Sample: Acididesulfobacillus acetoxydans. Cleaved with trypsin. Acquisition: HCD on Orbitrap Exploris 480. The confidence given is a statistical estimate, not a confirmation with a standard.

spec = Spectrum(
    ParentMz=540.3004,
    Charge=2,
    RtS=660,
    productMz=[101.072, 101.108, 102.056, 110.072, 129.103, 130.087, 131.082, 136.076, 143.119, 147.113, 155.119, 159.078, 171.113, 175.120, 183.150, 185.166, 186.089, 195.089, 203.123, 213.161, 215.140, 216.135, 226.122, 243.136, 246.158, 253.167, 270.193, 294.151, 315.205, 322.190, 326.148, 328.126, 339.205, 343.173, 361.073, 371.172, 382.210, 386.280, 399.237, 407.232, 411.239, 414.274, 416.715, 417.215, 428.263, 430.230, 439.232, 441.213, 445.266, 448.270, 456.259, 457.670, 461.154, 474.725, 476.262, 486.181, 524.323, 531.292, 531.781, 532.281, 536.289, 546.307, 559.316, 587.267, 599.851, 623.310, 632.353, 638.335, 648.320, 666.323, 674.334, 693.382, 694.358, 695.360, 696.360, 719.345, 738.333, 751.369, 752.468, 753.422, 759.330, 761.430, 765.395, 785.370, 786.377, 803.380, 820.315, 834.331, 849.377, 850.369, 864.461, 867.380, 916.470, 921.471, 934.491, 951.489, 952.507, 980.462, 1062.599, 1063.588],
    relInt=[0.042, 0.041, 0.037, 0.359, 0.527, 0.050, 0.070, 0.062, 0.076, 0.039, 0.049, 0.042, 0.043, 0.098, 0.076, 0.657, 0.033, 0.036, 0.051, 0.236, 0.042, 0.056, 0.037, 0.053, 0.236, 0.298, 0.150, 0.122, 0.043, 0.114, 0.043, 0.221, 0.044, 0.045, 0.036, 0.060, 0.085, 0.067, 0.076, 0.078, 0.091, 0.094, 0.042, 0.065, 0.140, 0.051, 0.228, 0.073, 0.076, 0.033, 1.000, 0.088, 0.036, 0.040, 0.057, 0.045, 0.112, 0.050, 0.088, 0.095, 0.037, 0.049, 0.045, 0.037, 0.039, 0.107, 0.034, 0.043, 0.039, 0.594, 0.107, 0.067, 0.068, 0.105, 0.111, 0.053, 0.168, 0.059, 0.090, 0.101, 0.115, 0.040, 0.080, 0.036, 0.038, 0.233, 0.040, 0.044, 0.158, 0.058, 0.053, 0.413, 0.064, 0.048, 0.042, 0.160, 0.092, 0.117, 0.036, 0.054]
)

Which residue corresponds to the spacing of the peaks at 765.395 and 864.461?
The spacing comes out at 99.066. That corresponds to valine (V), residue mass 99.068.

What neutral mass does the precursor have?
1078.586 Da [(m/z − 1.00728) × 2].

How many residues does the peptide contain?
The peptide is 10 residues long.

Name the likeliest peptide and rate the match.
KSVVPQLHGD [99%]

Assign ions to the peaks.
y_6+ = 666.323 | imm H = 110.072 | y_3+ = 328.126 | y_9+ = 951.489 | precursor-NH3++ isotope = 532.281 | b_4+ = 414.274 | b_7+ = 752.468 | precursor-NH3++ = 531.781 | y_7+ = 765.395 | b_8++ = 445.266 | y_4+ = 441.213 | a_4+ = 386.280 | b_2+ = 216.135 | y_8+ = 864.461 | precursor-H2O++ = 531.292 | b_3+ = 315.205 | imm Q = 101.072 | a_1+ = 101.108 | y_6-H2O+ = 648.320

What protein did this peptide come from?
Threonine--tRNA ligase (thrS, A0A8S0Y1T8), residues 635 to 644.

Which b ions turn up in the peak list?
b2, b3, b4, b7 and b8.

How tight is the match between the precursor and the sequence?
By calculation the m/z is 540.2958, which means an error of +8.5 ppm.

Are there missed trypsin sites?
1, namely after K1.